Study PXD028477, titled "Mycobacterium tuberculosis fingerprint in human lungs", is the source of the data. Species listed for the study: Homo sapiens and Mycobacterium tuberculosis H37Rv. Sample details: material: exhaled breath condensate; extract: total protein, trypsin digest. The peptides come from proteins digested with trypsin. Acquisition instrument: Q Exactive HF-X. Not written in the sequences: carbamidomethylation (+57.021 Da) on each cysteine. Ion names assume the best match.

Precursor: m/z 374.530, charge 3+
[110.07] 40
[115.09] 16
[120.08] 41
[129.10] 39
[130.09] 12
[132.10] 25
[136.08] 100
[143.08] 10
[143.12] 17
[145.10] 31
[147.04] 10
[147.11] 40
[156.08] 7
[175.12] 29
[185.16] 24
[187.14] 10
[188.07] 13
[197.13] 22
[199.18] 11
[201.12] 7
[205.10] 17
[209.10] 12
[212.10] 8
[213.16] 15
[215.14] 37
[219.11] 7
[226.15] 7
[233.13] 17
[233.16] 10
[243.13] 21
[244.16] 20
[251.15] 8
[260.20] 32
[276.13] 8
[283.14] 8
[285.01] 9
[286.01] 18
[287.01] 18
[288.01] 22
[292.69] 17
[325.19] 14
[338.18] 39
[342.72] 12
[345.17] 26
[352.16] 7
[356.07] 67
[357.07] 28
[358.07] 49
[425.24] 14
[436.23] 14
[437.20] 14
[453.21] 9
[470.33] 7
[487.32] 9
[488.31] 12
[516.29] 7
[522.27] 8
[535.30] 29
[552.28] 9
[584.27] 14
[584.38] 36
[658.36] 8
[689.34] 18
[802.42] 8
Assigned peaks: 175.12 -> y1, 338.18 -> y2, 453.21 -> y3, 552.28 -> y4, 689.34 -> y5, 345.17 -> y5(2+), 802.42 -> y6, 145.10 -> a2, 352.16 -> HVD internal, 110.07 -> immonium H, 120.08 -> immonium F, 136.08 -> immonium Y
Peptide candidates:
* TAFLHVDYR | 99%
Intensity explained: 28%; Organism: Mycobacterium tuberculosis